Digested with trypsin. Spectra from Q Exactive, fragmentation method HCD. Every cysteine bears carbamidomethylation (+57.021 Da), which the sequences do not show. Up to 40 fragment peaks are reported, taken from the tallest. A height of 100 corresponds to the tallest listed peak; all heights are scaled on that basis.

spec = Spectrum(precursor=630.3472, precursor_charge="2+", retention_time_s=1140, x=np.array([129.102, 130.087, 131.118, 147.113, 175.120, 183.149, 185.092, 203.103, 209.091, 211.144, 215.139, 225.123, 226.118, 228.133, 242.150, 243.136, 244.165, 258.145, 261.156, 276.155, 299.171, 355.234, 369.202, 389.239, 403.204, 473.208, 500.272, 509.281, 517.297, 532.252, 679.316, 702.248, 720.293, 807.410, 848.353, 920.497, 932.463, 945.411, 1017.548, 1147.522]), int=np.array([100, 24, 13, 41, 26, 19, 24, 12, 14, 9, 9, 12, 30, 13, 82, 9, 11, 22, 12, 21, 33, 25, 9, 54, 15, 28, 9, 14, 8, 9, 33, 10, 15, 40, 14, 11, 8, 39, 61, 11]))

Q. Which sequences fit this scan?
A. {"KNPIKFEGGNR": "99%"}

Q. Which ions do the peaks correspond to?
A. y1 175.120, b2-NH3 226.118, y4 403.204, y9-H2O^2 500.272, y9^2 509.281, y5 532.252, y6 679.316, y7 807.410, y8 920.497, y9 1017.548

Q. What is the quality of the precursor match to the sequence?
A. The calculated m/z comes out at 630.3464, for an error of +1.3 ppm.

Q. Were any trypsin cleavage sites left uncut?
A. The chain stayed uncut after K1 and K5, which makes 2.